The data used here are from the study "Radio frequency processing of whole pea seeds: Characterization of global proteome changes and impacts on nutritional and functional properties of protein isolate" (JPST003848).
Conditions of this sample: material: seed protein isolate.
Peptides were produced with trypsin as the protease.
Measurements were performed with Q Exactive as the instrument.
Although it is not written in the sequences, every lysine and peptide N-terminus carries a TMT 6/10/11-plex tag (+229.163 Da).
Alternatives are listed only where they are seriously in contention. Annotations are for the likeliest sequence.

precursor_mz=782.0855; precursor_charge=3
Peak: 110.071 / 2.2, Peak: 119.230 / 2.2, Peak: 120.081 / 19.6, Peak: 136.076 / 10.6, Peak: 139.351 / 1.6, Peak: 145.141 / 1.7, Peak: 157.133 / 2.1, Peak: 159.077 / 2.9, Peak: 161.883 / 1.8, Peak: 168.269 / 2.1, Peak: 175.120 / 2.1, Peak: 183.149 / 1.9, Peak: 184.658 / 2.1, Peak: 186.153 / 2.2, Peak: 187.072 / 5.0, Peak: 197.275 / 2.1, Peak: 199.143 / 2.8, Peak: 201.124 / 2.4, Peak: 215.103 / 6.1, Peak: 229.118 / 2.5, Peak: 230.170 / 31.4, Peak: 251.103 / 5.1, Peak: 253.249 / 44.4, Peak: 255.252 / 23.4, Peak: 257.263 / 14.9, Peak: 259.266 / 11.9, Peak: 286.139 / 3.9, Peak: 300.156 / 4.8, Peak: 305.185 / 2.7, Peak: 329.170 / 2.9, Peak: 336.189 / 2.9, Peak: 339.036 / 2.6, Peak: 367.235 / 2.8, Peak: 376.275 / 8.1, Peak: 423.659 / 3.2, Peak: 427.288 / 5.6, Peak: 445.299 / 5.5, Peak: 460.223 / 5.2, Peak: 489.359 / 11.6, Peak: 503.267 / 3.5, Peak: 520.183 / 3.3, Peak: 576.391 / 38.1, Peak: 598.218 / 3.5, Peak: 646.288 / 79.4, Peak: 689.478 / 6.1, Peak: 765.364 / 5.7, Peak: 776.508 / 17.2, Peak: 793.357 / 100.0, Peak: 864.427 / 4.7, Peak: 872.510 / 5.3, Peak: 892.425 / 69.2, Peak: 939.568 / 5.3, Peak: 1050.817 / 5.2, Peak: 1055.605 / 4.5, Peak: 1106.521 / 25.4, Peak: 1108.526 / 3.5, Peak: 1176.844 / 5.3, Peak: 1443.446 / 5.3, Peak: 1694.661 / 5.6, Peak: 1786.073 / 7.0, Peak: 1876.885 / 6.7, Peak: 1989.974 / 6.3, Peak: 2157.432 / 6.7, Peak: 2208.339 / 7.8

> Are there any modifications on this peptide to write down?
None.

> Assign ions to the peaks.
489.359 y2 +KL
576.391 y3 +S
689.478 y4 +I
776.508 y5 +S
939.568 y6 +Y
460.223 b2 +DD
646.288 b4 +AD
793.357 b5 +F
892.425 b6 +V
1106.521 b8 +VD
503.267 a3
765.364 a5
864.427 a6
159.077 int DA-CO
187.072 int DA
199.143 int VV
201.124 int SI
215.103 int VD
229.118 int LD
251.103 int YS
286.139 int VDA
300.156 int DAL
427.288 int SK-H2O
445.299 int SK
120.081 F immonium
136.076 Y immonium
230.170 whole tag

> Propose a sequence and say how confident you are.
DDADFVVDALDYSISKL
Match confidence: confident, 99%